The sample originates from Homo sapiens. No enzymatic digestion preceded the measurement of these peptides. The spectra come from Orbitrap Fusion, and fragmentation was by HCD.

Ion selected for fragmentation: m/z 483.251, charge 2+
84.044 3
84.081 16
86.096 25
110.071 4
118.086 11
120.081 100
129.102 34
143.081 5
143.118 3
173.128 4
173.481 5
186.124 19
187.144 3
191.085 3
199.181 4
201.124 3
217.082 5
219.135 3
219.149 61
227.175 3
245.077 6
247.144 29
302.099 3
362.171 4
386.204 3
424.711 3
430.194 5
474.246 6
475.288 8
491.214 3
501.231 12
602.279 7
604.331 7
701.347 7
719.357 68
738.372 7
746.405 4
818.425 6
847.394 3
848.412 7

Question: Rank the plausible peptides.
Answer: FVDEGKATV
Estimated probability: 0.99
Not ruled out: none found

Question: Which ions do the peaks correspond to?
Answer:
84.044 → Imm-E-H2O
84.081 → Imm-K-NH3
118.086 → y1
120.081 → Imm-F
186.124 → internal-GK
201.124 → y2-H2O
217.082 → internal-DE-CO
219.135 → y2
219.149 → a2
245.077 → internal-DE
247.144 → b2
302.099 → internal-DEG
362.171 → b3
386.204 → internal-EGKA
424.711 → b8++
430.194 → internal-DEGK
474.246 → precursor-H2O++
475.288 → y5
491.214 → b4
604.331 → y6
701.347 → y7-H2O
719.357 → y7
818.425 → y8
848.412 → b8

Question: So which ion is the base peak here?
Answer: The ion Imm-F gives the peak at m/z 120.081; it corresponds to the immonium ion of phenylalanine.